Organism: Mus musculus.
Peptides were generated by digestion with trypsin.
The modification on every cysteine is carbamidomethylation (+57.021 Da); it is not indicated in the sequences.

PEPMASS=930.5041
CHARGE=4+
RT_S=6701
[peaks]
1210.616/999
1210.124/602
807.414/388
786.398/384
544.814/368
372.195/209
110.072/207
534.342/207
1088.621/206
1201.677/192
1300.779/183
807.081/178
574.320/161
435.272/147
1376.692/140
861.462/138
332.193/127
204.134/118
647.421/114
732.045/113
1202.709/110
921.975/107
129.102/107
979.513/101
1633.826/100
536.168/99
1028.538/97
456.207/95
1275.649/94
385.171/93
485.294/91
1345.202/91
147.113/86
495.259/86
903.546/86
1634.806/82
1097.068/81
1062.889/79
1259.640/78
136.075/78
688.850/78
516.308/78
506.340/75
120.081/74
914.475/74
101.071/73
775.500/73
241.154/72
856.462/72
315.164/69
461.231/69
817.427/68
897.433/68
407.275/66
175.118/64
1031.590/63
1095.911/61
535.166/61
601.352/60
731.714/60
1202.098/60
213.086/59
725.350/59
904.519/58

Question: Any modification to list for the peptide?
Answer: Negative.

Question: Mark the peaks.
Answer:
| m/z | ion |
|---|---|
| 147.113 | y1 |
| 204.134 | y2 |
| 332.193 | y3 |
| 461.231 | y4 |
| 574.320 | y5 |
| 786.398 | y7 |
| 1028.538 | y18^2 |
| 1097.068 | y19^2 |
| 731.714 | y19^3 |
| 1210.124 | y21^2 |
| 807.081 | y21^3 |
| 1259.640 | y22^2 |
| 435.272 | b4 |
| 534.342 | b5 |
| 647.421 | b6 |
| 903.546 | b8 |
| 1031.590 | b9 |
| 516.308 | b9^2 |
| 1088.621 | b10 |
| 544.814 | b10^2 |
| 601.352 | b11^2 |
| 1300.779 | b12 |
| 129.102 | y1-H2O |
| 315.164 | y3-NH3 |
| 897.433 | y8-NH3 |
| 407.275 | a4 |
| 213.086 | internal-PD |
| 101.071 | imm(Q) |
| 110.072 | imm(H) |
| 136.075 | imm(Y) |
| 732.045 | y19^3 iso1 |
| 807.414 | y21^3 iso1 |
| 1210.616 | y21^2 iso1 |

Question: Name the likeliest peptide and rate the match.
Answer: LALHVLQQQGLVPEHVESRPLYSPLQPDIEQGK
Confidence: confident, 99%
Other contenders: none found